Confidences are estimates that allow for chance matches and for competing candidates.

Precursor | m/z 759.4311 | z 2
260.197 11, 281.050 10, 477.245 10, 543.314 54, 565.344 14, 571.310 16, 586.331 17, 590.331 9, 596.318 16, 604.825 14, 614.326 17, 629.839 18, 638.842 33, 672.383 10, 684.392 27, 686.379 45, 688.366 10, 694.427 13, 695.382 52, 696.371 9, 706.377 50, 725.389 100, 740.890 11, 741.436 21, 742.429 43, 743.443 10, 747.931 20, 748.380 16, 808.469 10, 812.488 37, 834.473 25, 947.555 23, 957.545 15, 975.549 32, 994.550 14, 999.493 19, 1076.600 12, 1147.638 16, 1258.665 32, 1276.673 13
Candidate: KIEAELKYPGQ[Deamidated]IK (95%)
Modified residues: deamidation on Q11
Theoretical neutral mass: 1516.8501 Da
Error: -1.6 ppm
Bond coverage: 10 of 12
Peak labels: {"543.314": "y5", "695.382": "y12++", "706.377": "y6", "686.379": "b12++", "812.488": "b7", "638.842": "y11++", "1258.665": "b11", "975.549": "b8", "684.392": "b6", "834.473": "y7", "947.555": "y8", "629.839": "b11++", "1147.638": "y10", "571.310": "b5", "957.545": "b8-H2O", "1276.673": "y11", "1076.600": "y9", "260.197": "y2"}

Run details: Protein cleavage by trypsin. Fragmentation by CID; spectra measured on LTQ Orbitrap Velos.